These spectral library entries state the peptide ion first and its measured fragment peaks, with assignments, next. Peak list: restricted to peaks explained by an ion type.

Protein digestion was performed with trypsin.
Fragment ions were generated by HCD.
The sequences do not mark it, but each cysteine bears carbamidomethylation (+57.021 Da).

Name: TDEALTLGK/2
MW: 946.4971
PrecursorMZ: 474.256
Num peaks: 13
102.055 32 immonium E
129.102 100 y1-H2O
130.086 88 y1-NH3
147.113 94 y1
189.087 28 a2
204.134 19 y2
217.082 39 b2
317.218 18 y3
418.266 21 y4
531.350 18 y5
602.387 27 y6
731.429 37 y7
846.456 21 y8
Match confidence: near certain

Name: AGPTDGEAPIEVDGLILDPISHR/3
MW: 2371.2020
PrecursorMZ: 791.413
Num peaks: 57
171.113 6 int GL
175.119 5 y1
181.097 3 int PT-H2O
183.149 6 int PI-CO
199.108 4 int PT
211.144 4 int PI
256.129 3 int GPT
272.124 4 int VDG
296.124 3 int PTD-H2O
305.177 11 y5++
309.156 5 b4-H2O
312.178 3 y2
314.135 9 int PTD
327.166 3 b4
340.187 10 int PIE
362.691 3 y6++
371.156 6 int GPTD
399.210 10 y3
411.224 3 int EAPI
424.183 6 b5-H2O
439.255 6 int PIEV
442.194 7 b5
475.775 4 y8++
481.204 4 b6-H2O
500.199 3 int PTDGE
554.282 9 int PIEVD
560.828 3 y10++
571.236 8 int PTDGEA
609.347 100 y5
610.247 6 b7-H2O
611.304 4 int PIEVDG
628.258 7 b7
681.284 7 b8-H2O
699.295 13 b8
724.375 41 y6
732.396 3 y13++
748.722 4 y21+++
749.056 6 y21+++ M+1
837.461 84 y7
872.983 13 y16++
909.431 5 b10
950.542 39 y8
966.016 10 y18++
1020.464 3 b11-H2O
1023.529 9 y19++
1038.474 9 b11
1063.626 6 y9
1074.053 5 y20++
1120.647 20 y10
1235.674 26 y11
1291.579 4 b14-H2O
1309.591 12 b14
1334.742 11 y12
1404.662 3 b15-H2O
1422.674 7 b15
1463.784 8 y13
1673.921 4 y15
Match confidence: very likely